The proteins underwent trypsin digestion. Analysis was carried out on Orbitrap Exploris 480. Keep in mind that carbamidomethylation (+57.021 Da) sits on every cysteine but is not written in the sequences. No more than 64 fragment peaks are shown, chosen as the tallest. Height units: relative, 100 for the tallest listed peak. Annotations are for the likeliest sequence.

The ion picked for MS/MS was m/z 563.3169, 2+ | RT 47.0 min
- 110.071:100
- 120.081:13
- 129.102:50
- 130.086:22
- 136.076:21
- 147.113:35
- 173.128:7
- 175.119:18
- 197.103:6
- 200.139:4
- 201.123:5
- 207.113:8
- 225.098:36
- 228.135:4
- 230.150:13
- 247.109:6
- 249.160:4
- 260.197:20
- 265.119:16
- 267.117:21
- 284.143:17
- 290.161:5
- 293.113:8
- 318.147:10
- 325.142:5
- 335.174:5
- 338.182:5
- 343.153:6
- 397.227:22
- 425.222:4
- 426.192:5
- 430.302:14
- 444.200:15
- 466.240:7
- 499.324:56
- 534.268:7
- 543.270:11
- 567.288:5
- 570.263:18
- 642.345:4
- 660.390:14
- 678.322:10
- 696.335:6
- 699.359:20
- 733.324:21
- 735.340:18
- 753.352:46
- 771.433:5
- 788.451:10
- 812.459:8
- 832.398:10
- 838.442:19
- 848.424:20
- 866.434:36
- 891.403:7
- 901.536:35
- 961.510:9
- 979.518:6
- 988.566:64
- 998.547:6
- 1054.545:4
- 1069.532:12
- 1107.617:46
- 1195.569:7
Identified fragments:
y1 147.113
y2 260.197
y4 430.302
y6 660.390
y7 788.451
y8 901.536
y9 988.566
b2 225.098
b3 338.182
b4 466.240
b5 567.288
b6 696.335
b7 753.352
b8 866.434
b9 979.518
y1-H2O 129.102
y1-NH3 130.086
b6-H2O 678.322
b7-H2O 735.340
b8-H2O 848.424
b9-H2O 961.510
a2 197.103
a8 838.442
int(SL-CO) 173.128
int(SL) 201.123
immonium H 110.071
Match: HSLQTEGLLK (0.99)
Modifications: none
Chemical formula: C49H84N14O16
Precursor mass error: +0.2 ppm
Intensity explained: 56%
Bonds covered: 9 of 9
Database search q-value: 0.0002
Observed mass: 1124.619 Da
Peptide ends: one end was not made by the enzyme
Order taken from the database: none